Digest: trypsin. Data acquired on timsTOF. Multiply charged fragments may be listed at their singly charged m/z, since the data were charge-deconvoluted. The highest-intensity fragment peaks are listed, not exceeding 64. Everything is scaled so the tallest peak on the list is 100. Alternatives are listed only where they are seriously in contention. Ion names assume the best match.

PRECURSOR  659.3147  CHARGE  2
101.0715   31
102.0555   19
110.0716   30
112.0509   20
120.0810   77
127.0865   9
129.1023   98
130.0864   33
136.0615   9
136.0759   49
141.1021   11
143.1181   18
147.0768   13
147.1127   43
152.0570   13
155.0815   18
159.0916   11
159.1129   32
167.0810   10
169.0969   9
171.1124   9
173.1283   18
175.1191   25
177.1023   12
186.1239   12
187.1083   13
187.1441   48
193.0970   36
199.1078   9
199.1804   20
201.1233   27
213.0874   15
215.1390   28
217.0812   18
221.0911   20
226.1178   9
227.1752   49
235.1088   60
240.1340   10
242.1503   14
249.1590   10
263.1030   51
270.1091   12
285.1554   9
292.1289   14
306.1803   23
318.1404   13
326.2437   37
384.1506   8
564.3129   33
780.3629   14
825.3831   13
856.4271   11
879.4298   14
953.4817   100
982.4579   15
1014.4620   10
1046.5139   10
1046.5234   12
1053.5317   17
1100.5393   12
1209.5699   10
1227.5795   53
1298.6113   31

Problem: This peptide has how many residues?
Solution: 11 residues in total.

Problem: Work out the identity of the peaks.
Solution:
* 175.1191 = y1 +R
* 780.3629 = y6
* 879.4298 = y7 +V
* 221.0911 = b2 +GY
* 292.1289 = b3 +A
* 1014.4620 = b9
* 318.1404 = y5-NH3²⁺
* 193.0970 = a2
* 101.0715 = immonium Q
* 102.0555 = immonium E
* 120.0810 = immonium F
* 136.0759 = immonium Y

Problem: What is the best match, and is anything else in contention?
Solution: {"GYAFVQYANER": "secure"}

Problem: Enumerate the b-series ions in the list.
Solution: b2, b3 and b9.

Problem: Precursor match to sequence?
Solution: Expected m/z 659.3148; deviation -0.1 ppm.

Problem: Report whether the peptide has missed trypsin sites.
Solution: The peptide contains none.

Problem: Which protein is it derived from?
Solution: RNA-binding protein Raly (Raly, Q64012), residues 56 to 66.